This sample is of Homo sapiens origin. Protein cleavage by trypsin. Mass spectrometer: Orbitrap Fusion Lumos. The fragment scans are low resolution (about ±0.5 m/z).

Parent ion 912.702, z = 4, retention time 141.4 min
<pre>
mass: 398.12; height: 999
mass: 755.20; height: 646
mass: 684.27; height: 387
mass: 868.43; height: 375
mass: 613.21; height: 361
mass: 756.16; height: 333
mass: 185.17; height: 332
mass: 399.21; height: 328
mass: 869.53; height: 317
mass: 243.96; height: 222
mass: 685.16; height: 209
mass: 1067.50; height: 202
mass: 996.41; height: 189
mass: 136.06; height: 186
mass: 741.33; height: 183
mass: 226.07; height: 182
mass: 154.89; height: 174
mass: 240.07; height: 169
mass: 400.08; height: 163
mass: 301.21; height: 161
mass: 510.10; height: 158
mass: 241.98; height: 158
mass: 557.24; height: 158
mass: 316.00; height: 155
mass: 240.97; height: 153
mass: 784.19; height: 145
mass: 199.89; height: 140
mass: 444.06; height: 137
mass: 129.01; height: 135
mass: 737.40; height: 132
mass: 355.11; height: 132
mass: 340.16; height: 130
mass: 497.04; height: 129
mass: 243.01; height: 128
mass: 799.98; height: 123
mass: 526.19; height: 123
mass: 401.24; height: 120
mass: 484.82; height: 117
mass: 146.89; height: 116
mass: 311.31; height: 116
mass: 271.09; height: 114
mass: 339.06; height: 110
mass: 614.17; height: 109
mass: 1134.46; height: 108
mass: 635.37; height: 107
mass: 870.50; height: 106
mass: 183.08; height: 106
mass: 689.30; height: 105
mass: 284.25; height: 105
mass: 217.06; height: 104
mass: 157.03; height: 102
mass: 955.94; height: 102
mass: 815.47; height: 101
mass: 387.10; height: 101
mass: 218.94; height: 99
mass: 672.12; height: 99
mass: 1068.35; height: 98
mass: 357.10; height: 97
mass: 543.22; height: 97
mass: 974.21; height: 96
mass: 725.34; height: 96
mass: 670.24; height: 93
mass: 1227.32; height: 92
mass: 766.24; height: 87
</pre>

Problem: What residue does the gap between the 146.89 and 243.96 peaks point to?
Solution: The interval measures 97.07 and matches proline (P), residue mass 97.05.

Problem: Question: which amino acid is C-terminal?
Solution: K (lysine).

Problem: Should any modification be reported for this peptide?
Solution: The answer is no.

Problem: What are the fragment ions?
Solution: 146.89 = y1, 243.96 = y2, 301.21 = y3, 398.12 = y4, 526.19 = y5, 613.21 = y6, 684.27 = y7, 755.20 = y8, 868.43 = y9, 996.41 = y10, 1067.50 = y11, 185.17 = b2, 316.00 = b3, 557.24 = b5, 1227.32 = b22++, 129.01 = y1-H2O, 226.07 = y2-H2O, 157.03 = a2, 399.21 = y4 isotope, 614.17 = y6 isotope, 685.16 = y7 isotope, 756.16 = y8 isotope, 1068.35 = y11 isotope

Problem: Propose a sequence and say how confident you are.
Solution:
1) LAMLQNELEGLGDIFHPMNAEEQAQLAASQPGPK - 99%

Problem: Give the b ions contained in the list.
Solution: b2, b3, b5 and b22.

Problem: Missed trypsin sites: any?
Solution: No site was missed.